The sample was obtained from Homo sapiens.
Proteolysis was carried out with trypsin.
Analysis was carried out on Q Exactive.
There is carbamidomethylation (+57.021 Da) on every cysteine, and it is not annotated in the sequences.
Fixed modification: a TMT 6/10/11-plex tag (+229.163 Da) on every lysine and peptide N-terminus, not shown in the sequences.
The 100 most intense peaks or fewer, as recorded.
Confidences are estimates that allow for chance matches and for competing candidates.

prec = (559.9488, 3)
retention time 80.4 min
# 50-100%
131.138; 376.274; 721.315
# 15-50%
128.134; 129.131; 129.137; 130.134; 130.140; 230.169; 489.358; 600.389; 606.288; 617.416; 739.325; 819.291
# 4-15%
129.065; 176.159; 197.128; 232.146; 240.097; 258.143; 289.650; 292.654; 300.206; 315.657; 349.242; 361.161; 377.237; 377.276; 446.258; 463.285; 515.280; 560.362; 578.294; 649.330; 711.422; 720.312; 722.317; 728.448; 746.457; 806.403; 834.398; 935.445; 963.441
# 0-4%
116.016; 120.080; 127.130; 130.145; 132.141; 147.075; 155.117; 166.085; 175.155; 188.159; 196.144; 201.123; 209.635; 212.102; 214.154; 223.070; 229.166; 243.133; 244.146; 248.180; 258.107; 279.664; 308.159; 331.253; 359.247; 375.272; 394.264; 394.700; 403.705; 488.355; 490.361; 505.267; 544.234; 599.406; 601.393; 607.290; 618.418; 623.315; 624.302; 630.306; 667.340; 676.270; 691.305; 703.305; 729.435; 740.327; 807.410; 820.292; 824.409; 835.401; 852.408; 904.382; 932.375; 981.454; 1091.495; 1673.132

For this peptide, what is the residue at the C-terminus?
It is lysine (K).

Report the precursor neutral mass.
1676.825 Da [(m/z − 1.00728) × 3].

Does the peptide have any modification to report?
Yes. On the peptide: phosphorylation on S2.

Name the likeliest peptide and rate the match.
- FS(ph)CDIEQLK	0.99

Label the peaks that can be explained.
376.274,y1
489.358,y2
617.416,y3
746.457,y4
377.237,b1
544.234,b2
819.291,b4
932.375,b5
359.247,y1-NH3
599.406,y3-H2O
600.389,y3-NH3
728.448,y4-H2O
729.435,y4-NH3
446.258,b2-H3PO4
606.288,b3-H3PO4
721.315,b4-H3PO4
834.398,b5-H3PO4
963.441,b6-H3PO4
1091.495,b7-H3PO4
349.242,a1
676.270,a3
904.382,a5
240.097,internal-EQ-H2O
243.133,internal-IE
258.107,internal-EQ
120.080,imm(F)
230.169,cleaved tag
127.130,reporter
128.134,reporter
129.131,reporter
129.137,reporter
130.134,reporter
130.140,reporter
130.145,reporter
131.138,reporter
132.141,reporter isotope
377.276,y1 isotope
490.361,y2 isotope
601.393,y3-NH3 isotope
607.290,b3-H3PO4 isotope
618.418,y3 isotope
722.317,b4-H3PO4 isotope
820.292,b4 isotope
835.401,b5-H3PO4 isotope

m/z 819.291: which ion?
m/z 819.291 represents b4, namely the first 4 residues (FSCD), charge 1+.